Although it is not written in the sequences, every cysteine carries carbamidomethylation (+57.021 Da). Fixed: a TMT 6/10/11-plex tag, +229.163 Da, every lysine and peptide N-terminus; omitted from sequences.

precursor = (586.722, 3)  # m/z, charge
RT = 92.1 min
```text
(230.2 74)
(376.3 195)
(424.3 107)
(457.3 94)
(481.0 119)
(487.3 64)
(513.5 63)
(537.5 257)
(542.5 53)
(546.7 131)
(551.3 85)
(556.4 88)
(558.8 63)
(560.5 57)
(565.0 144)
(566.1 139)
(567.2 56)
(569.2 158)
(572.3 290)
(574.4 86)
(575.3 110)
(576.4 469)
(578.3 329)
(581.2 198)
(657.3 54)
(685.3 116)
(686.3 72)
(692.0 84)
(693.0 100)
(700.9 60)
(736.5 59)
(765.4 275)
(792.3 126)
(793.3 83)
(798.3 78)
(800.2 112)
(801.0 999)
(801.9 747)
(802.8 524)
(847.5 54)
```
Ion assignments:
* 376.3 = y1
* 847.5 = y3
* 424.3 = y3^2+
* 481.0 = y4^2+
* 537.5 = y5^2+
* 736.5 = y9^2+
* 457.3 = b3
* 556.4 = b4
* 685.3 = b5
* 798.3 = b6
* 513.5 = b8^2+
* 692.0 = b9^2+
Best hit: GGLVEIINKK (confidence 99%)
Formula: C72[13C]12H147N16[15N]3O20
Monoisotopic mass: 1757.1383 Da
Bonds covered: 8 of 9
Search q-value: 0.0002
Species: Homo sapiens
Observed mass: 1757.144 Da
Residues whose order the peaks leave open: G2-L3

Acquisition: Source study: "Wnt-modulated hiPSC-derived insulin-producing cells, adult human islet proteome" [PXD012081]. Biological source: Homo sapiens. Experimental condition: run type: fraction series; material: hiPSC-derived pancreatic endocrine cells and adult pancreatic islets (mixed in TMT pool); extract: basic pH reversed-phase peptide fraction. Protein cleavage by trypsin. MS instrument: Orbitrap Fusion | fragmentation: CID. Fragment tolerance: 0.5 m/z.